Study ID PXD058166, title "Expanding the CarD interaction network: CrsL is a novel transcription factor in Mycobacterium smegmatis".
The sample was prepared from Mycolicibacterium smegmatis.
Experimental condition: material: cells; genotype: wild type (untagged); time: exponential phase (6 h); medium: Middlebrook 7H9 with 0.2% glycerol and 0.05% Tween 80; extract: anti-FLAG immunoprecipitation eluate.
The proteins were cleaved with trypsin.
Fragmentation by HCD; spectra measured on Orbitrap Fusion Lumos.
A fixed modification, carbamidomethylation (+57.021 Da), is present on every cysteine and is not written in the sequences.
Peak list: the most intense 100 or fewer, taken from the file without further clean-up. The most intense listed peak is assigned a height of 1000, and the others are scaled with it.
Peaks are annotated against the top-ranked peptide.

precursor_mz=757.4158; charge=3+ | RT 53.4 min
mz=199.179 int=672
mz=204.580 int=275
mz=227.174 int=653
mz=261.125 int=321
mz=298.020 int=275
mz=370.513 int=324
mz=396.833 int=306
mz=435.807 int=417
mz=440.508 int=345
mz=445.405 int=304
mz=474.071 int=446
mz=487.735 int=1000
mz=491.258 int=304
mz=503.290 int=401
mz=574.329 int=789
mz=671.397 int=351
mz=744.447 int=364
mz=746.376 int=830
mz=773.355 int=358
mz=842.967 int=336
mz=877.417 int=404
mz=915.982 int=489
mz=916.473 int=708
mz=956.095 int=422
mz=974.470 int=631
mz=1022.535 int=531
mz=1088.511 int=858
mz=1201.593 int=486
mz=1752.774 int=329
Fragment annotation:
487.74 y10++
1088.51 y12+
746.38 y8+
574.33 y6+
199.18 a2+
227.17 b2+
974.47 y10+
1022.54 y21++
915.98 y19++
1201.59 y13+
877.42 y9+
503.29 y5+
Interpretation: LLVNPTGKFVLGGPMGDAGLTGR
Certainty: 90%
PTMs: none
Intensity explained: 56%
Bond coverage: 9 of 22
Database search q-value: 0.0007
Protein: S-adenosylmethionine synthase (metK, A0QWT3)
Organism: Mycolicibacterium smegmatis
Order not fixed by the main ion series: V3-N4, P5-V10, G16-D17, G19-R23